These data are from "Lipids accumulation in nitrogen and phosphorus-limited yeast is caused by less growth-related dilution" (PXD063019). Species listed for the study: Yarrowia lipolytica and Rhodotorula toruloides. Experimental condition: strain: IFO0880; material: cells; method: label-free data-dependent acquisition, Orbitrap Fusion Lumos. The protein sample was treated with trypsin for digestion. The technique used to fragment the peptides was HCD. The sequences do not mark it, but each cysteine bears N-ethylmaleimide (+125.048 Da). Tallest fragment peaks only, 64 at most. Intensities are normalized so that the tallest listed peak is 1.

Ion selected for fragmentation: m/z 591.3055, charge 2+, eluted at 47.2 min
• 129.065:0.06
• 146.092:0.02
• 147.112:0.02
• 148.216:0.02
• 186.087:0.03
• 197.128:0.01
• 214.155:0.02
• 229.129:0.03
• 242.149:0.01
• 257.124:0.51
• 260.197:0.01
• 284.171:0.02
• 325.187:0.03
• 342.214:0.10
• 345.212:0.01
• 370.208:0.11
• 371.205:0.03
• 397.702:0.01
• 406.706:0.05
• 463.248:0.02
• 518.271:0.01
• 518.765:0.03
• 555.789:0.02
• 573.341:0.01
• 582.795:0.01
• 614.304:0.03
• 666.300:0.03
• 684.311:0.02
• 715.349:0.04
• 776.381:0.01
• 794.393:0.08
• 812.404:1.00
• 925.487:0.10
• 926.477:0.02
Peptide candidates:
1) AGQIPTGWSHK - 99%
Molecular formula: C53H80N16O15
Share of listed intensity explained: 90%
Neutral mass: 1180.596 Da
Labelled peaks:
• 129.065:0.06 b2
• 146.092:0.02 ?
• 147.112:0.02 y1
• 148.216:0.02 ?
• 186.087:0.03 int(GQ)
• 197.128:0.01 ?
• 214.155:0.02 int(QI-CO)
• 229.129:0.03 a3
• 242.149:0.01 int(QI)
• 257.124:0.51 b3
• 260.197:0.01 ?
• 284.171:0.02 y2
• 325.187:0.03 ?
• 342.214:0.10 a4
• 345.212:0.01 ?
• 370.208:0.11 b4
• 371.205:0.03 y3
• 397.702:0.01 y7-H2O 2+
• 406.706:0.05 y7 2+
• 463.248:0.02 y8 2+
• 518.271:0.01 y9-H2O 2+
• 518.765:0.03 y9-NH3 2+
• 555.789:0.02 y10 2+
• 573.341:0.01 ?
• 582.795:0.01 p-NH3 2+
• 614.304:0.03 y5
• 666.300:0.03 int(PTGWSH)
• 684.311:0.02 ?
• 715.349:0.04 y6
• 776.381:0.01 ?
• 794.393:0.08 ?
• 812.404:1.00 y7
• 925.487:0.10 y8
• 926.477:0.02 ?